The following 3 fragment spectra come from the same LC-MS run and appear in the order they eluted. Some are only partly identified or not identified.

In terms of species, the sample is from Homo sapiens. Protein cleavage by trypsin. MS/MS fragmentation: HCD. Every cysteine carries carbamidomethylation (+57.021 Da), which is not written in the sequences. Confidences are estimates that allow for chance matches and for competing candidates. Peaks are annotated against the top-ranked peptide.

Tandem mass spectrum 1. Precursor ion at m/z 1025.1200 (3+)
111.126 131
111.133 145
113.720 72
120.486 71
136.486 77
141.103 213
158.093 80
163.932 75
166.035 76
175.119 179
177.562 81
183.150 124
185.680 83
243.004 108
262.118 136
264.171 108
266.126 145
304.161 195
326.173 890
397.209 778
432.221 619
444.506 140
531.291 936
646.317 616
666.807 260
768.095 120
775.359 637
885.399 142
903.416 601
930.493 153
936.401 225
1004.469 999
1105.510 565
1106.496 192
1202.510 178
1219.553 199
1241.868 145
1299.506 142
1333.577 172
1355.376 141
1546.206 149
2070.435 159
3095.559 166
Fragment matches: 175.119 is y1 +R, 304.161 is y2 +E, 432.221 is y3 +Q, 531.291 is y4 +V, 646.317 is y5 +D, 775.359 is y6 +E, 903.416 is y7 +Q, 1004.469 is y8 +T, 1105.510 is y9 +T, 1219.553 is y10 +N, 397.209 is b4, 666.807 is b12(2+), 158.093 is y1-NH3, 885.399 is y7-H2O, 264.171 is b3-H2O, 141.103 is a2, 262.118 is FN internal, 266.126 is HQ internal, 326.173 is PLD internal
Top candidate: APLDPELHQESDMEFNNTTQEDVQER as its M+1 isotope
Conf.: 35%
Close rivals: APLDPELHQ(+0.98)ESDMEFNNTTQEDVQER - 30%; APLDPELHQESDMEFN(+0.98)NTTQEDVQER - 25%
Observed mass: 3072.338 Da (M+1 peak)

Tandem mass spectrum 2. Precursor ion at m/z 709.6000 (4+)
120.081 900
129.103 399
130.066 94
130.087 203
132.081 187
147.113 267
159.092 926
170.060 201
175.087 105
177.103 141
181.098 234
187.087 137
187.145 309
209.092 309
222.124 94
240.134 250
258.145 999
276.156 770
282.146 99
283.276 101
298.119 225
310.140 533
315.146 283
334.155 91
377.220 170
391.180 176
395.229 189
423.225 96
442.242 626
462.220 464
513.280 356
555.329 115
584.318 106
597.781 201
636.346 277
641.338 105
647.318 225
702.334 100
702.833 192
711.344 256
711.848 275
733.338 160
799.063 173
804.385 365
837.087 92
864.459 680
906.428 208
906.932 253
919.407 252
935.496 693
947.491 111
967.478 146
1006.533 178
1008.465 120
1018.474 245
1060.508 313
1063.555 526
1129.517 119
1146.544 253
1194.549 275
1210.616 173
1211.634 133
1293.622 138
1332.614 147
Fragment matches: 147.113 is y1 +K, 276.156 is y2 +E, 391.180 is y3 +D, 462.220 is y4 +A, 1008.465 is y8, 1194.549 is y9 +W, 597.781 is y9(2+), 1293.622 is y10 +V, 647.318 is y10(2+), 711.344 is y11(2+) +Q, 804.385 is y12(2+) +W, 906.428 is y14(2+) +GF, 799.063 is y20(3+), 129.103 is y1-H2O, 130.087 is y1-NH3, 258.145 is y2-H2O, 130.066 is y2-NH3(2+), 187.087 is y3-H2O(2+), 702.334 is y11-H2O(2+), 702.833 is y11-NH3(2+), 209.092 is b2-H2O, 310.140 is b3-H2O, 423.225 is b4-H2O, 636.346 is b6-H2O, 864.459 is b8-H2O, 935.496 is b9-H2O, 1006.533 is b10-H2O, 1063.555 is b11-H2O, 1210.616 is b12-H2O, 315.146 is WQ internal, 334.155 is FW internal, 442.242 is GRLD internal, 120.081 is imm. F, 159.092 is imm. W, 711.848 is y11(2+)+i, 906.932 is y14(2+)+i
Top candidate: EPTLGRLDAAGFWQVWQRFDADEK
Conf.: 90%
Close rivals: nothing close
Calculated monoisotopic mass: 2834.3776 Da; Observed mass: 2834.371 Da

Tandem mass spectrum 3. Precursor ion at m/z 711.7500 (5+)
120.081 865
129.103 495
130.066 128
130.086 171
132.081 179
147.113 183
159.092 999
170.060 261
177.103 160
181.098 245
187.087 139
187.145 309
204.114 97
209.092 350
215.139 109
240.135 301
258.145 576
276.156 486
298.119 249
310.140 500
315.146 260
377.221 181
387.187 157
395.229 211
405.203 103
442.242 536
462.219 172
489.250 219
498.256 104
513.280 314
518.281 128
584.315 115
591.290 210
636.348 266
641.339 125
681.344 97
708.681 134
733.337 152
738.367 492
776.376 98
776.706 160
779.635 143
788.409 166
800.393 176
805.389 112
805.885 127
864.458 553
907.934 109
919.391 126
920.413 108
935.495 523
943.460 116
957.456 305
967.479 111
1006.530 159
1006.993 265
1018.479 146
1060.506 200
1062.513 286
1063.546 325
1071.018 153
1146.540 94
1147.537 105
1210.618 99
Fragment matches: 147.113 is y1 +K, 276.156 is y2 +E, 518.281 is y4 +IE, 681.344 is y5 +Y, 738.367 is y6 +G, 591.290 is y10(2+), 800.393 is y13(2+) +RFD, 957.456 is y15(2+) +WQ, 1006.993 is y16(2+) +V, 1071.018 is y17(2+) +Q, 776.376 is y18(3+) +W, 498.256 is b5, 129.103 is y1-H2O, 130.086 is y1-NH3, 258.145 is y2-H2O, 130.066 is y2-NH3(2+), 387.187 is y3-H2O, 489.250 is y8-H2O(2+), 1062.513 is y17-NH3(2+), 209.092 is b2-H2O, 310.140 is b3-H2O, 636.348 is b6-H2O, 864.458 is b8-H2O, 935.495 is b9-H2O, 1006.530 is b10-H2O, 1063.546 is b11-H2O, 1210.618 is b12-H2O, 187.145 is TL-CO internal, 215.139 is TL internal, 315.146 is WQ internal, 442.242 is GRLD internal, 120.081 is imm. F, 159.092 is imm. W, 776.706 is y18(3+)+i
Top candidate: EPTLGRLDAAGFWQVWQRFDADEKGYIEEK
Conf.: 90%
Close rivals: nothing close
Calculated monoisotopic mass: 3553.7266 Da; Observed mass: 3553.714 Da